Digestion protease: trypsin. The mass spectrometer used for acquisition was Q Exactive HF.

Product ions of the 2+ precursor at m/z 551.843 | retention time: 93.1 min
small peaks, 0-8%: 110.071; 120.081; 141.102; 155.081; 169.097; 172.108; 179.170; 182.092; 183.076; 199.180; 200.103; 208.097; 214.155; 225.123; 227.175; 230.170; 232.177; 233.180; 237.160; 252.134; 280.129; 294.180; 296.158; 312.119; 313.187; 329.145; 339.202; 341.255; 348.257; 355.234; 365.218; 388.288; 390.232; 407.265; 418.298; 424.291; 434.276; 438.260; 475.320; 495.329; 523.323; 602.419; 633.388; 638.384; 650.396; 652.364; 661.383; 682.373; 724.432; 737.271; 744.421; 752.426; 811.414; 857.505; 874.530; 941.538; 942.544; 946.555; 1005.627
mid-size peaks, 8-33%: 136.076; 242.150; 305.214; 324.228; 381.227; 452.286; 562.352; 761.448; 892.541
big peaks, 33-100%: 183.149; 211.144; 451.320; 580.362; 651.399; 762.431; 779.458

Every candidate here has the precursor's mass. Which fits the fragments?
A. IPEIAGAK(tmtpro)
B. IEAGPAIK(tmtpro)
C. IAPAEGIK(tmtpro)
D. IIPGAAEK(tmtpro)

Answer: D (IIPGAAEK(tmtpro)). How many b and y ions does each candidate match? 4 for A, 2 for B, 2 for C and 10 for D.

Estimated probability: 0.90
What each peak is: int(IP-CO) 183.149, int(IP) 211.144, y3 651.399, y1 451.320, y2 580.362, y5 779.458, y5-NH3 762.431, b3 324.228, y2-H2O 562.352, y5-H2O^2 381.227, b5 452.286, y5-H2O 761.448, intact tag 305.214, a2 199.180, b2 227.175, int(PG) 155.081, y3-H2O 633.388, int(GAA) 200.103, b6 523.323, a5 424.291, a6 495.329, int(IPGA) 339.202, int(GAAE) 329.145, b5-H2O 434.276, b7 652.364, y5^2 390.232